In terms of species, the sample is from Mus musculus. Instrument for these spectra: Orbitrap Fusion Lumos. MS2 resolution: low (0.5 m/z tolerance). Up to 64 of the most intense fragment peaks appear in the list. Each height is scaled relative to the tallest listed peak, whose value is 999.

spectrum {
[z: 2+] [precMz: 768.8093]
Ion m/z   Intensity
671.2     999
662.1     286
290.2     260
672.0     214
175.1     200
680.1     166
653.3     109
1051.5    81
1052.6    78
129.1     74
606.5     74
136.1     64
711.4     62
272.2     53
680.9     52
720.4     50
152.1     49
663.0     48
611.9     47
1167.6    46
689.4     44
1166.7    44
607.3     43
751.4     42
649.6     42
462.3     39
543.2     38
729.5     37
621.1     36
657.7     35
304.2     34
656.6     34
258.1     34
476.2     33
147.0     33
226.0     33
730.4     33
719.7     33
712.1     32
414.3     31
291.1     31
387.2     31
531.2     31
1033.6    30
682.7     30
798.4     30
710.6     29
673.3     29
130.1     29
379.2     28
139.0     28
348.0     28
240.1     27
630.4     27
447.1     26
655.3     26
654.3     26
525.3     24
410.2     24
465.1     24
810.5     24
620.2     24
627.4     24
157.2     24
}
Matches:
#1 EKRES(+79.97)VVS(+79.97)GDDR	99%
Modifications: phosphorylation on S5 and phosphorylation on S8
Molecular formula: C54H95N19O29P2
Theoretical neutral mass: 1535.6018 Da
Protein: Microtubule-associated protein 1B (Map1b, P14873)
Residues: 985-996
Neutral mass: 1535.604 Da
Residues the ladder does not order: E1-K2, S5-S8, G9-D10
Fragment matches:
ion	m/z
y1-H2O	157.2
y1	175.1
b2-H2O	240.1
b2	258.1
y2	290.2
y3-H2O	387.2
b3	414.3
y4	462.3
b4-H2O	525.3
y5-H3PO4	531.2
b4	543.2
y6-H3PO4	630.4
b6-H3PO4	711.4
y7-H3PO4	729.5
b7-H3PO4	810.5